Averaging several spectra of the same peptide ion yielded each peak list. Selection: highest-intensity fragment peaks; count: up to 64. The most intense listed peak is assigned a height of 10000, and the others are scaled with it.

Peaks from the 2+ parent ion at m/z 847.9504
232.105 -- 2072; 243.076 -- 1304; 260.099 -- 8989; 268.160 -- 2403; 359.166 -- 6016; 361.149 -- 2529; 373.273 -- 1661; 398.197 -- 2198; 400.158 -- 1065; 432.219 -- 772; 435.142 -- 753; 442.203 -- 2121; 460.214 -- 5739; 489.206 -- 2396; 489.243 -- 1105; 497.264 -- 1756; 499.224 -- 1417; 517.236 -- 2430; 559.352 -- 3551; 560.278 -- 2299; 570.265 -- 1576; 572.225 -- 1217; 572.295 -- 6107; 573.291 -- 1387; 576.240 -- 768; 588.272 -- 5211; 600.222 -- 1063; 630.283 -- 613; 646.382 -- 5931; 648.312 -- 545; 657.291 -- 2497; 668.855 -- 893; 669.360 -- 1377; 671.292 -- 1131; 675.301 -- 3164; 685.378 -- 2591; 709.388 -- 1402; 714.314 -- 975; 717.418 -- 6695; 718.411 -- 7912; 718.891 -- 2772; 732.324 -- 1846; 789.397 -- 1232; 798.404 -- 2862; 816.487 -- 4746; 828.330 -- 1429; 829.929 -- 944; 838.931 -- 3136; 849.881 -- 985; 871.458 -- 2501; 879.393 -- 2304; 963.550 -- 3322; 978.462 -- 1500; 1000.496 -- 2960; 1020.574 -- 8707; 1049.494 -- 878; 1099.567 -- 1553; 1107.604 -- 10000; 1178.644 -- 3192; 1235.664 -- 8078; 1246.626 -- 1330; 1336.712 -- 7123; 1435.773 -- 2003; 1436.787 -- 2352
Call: VC(+57.02)VTGASGFVASWLIK (prob. 0.99)
Calculated mass: 1693.8862 Da; Share of listed intensity explained: 73%; Cleavages seen: 13 of 15; Residues whose order the peaks leave open: L14-K16
Assigned peaks: 373.27 [y3]; 559.35 [y4]; 646.38 [y5]; 717.42 [y6]; 816.49 [y7]; 963.55 [y8]; 1020.57 [y9]; 1107.60 [y10]; 1178.64 [y11]; 1235.66 [y12]; 1336.71 [y13]; 668.86 [y13²⁺]; 1435.77 [y14]; 798.40 [y15²⁺]; 260.10 [b2]; 359.17 [b3]; 460.21 [b4]; 517.24 [b5]; 588.27 [b6]; 675.30 [b7]; 732.32 [b8]; 879.39 [b9]; 978.46 [b10]; 1049.49 [b11]; 709.39 [y14-H2O²⁺]; 789.40 [y15-H2O²⁺]; 442.20 [b4-H2O]; 499.22 [b5-H2O]; 570.27 [b6-H2O]; 657.29 [b7-H2O]; 714.31 [b8-H2O]; 232.11 [a2]; 432.22 [a4]; 489.24 [a5]; 560.28 [a6]; 838.93 [prec-H2O²⁺]; 361.15 [internal-C(+57.02)VT]; 669.36 [y13²⁺ M+1]; 1436.79 [y14 M+1]

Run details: Sample: Zea mays. Precursors were fragmented using CID.